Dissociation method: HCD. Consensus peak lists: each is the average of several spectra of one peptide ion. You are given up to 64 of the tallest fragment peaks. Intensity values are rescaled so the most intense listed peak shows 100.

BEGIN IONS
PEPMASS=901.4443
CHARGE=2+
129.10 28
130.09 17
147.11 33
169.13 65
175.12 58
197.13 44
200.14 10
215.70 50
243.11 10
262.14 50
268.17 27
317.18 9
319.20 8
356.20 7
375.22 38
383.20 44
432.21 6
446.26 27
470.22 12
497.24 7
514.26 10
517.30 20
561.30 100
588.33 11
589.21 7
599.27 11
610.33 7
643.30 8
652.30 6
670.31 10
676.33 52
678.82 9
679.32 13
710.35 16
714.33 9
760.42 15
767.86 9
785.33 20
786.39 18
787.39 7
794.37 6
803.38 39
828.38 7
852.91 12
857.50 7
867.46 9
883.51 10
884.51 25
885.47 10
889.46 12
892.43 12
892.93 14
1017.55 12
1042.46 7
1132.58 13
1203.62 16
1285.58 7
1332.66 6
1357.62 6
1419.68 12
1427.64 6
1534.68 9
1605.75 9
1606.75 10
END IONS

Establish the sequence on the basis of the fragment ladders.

Precursor: m/z 901.4443; charge: 2+; neutral mass: 1800.874 Da.

y-ion ladder, read starting at the C-terminus, from H2O plus a proton (19.018):
y1 147.11: +128.09 = K
y2 262.14: +115.03 = D
y3 375.22: +113.08 = L/I
y4 446.26: +71.04 = A
y5 517.30: +71.04 = A
y6 588.33: +71.03 = A
y8 760.42: +172.09 = a gap consistent with A + T
y9 889.46: +129.04 = E
y10 1017.55: +128.09 = K
y11 1132.58: +115.03 = D
y12 1203.62: +71.04 = A
y13 1332.66: +129.04 = E
y14 1419.68: +87.02 = S
y(n) 1605.75: +186.07 = a gap consistent with W, or A + D, or E + G
What is left from the last y ion to MH+: 196.13 = a gap consistent with P + V

b ions in order from the N-terminus, measured from a proton (1.007):
b2 197.13: +196.12 = a gap consistent with P + V
b3 268.17: +71.04 = A
b4 383.20: +115.03 = D
b5 470.22: +87.02 = S
b6 599.27: +129.05 = E
b7 670.31: +71.04 = A
b8 785.33: +115.02 = D
b10 1042.46: +257.13 = a gap consistent with A + W, or E + K, or R + T
b(n) 1285.58: +243.12 = a gap consistent with D + K, or G + W, or R + S
b(n) 1427.64: +142.06 = perhaps A + A
What remains between the final b ion and the whole peptide (MH+, less water)? 356.23 = an unread stretch

These steps get as far as <gap 196.12>ADSEADKE<gap 172.09>AAALDK, leaving the gaps open. I and L are not distinguished.

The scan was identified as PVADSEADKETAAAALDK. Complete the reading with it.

PV accounts for the 196.12 gap (calc. 196.121).
TA accounts for the 172.09 gap (calc. 172.085).
The peptide's calculated mass is 1800.874 Da.

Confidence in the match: firm, 99%
Peaks accounted for: 169.13 [a2]; 262.14 [y2]; 197.13 [b2]; 383.20 [b4]; 803.38 [y16²⁺]; 375.22 [y3]; 147.11 [y1]; 129.10 [y1-H2O]; 268.17 [b3]; 446.26 [y4]; 785.33 [b8]; 517.30 [y5]; 130.09 [y1-NH3]; 1203.62 [y12]; 710.35 [y14²⁺]; 760.42 [y8]; 892.93 [precursor-NH3²⁺]; 679.32 [b14²⁺ M+1]; 1132.58 [y11]; 889.46 [y9]; 1017.55 [y10]; 892.43 [precursor-H2O²⁺]; 470.22 [b5]; 1419.68 [y14]; 852.91 [y17²⁺]; 599.27 [b6]; 588.33 [y6]; 670.31 [b7]; 1606.75 [y16 M+1]; 714.33 [b15²⁺]; 1605.75 [y16]; 678.82 [b14²⁺]; 767.86 [y15²⁺]; 1534.68 [y15]; 643.30 [b13²⁺]; 1042.46 [b10]; 1285.58 [b13]; 828.38 [b17²⁺]; 652.30 [b7-H2O]; 1332.66 [y13]; 794.37 [y16-H2O²⁺]; 1427.64 [b15]